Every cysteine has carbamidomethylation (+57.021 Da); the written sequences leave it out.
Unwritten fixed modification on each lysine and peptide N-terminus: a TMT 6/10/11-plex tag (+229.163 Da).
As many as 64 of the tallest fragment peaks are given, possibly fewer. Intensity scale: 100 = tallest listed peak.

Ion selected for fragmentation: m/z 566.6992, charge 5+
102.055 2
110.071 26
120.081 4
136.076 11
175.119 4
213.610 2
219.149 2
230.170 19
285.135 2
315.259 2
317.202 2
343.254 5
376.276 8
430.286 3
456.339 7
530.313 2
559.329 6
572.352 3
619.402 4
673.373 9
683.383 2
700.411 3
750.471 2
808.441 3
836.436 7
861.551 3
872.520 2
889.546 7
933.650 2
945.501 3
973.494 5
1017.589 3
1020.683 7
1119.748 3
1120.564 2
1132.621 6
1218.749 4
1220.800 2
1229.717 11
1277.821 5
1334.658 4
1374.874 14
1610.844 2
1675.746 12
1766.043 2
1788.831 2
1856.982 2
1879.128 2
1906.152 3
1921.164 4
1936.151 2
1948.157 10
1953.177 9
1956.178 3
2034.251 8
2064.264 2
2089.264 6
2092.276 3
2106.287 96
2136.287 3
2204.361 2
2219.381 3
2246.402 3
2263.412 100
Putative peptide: SLENYHFVDEHGKDQGINIR, near certain
Elemental formula: C119[13C]8H195N33[15N]2O38
Theoretical neutral mass: 2828.4611 Da
Mass error: -0.5 ppm
Explained intensity: 27%
Source protein: Clathrin interactor 1 (CLINT1, Q14677)
Organism: Homo sapiens
Residues whose order the peaks leave open: E10-H11, G12-D14, G16-I19
Marked peaks:
m/z 175.119: y1
m/z 572.352: y5
m/z 700.411: y6
m/z 1229.717: y9
m/z 1610.844: y12
m/z 1856.982: y14
m/z 317.202: b1
m/z 430.286: b2
m/z 559.329: b3
m/z 673.373: b4
m/z 836.436: b5
m/z 973.494: b6
m/z 1120.564: b7
m/z 1334.658: b9
m/z 683.383: y6-NH3
m/z 808.441: a5
m/z 945.501: a6
m/z 530.313: int. GKD
m/z 102.055: E immonium
m/z 110.071: H immonium
m/z 120.081: F immonium
m/z 136.076: Y immonium
m/z 230.170: cleaved tag

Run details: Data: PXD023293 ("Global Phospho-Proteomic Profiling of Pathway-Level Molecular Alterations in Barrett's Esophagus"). The sample derives from Homo sapiens. Conditions of this sample: material: esophageal biopsy; multiplexed: Barrett's esophagus, paired adjacent normal and non-Barrett's control biopsies. The digest was prepared with trypsin. MS/MS acquired on Q Exactive HF-X. Processing: isotope clusters collapsed and converted to charge 1; other peaks left as measured.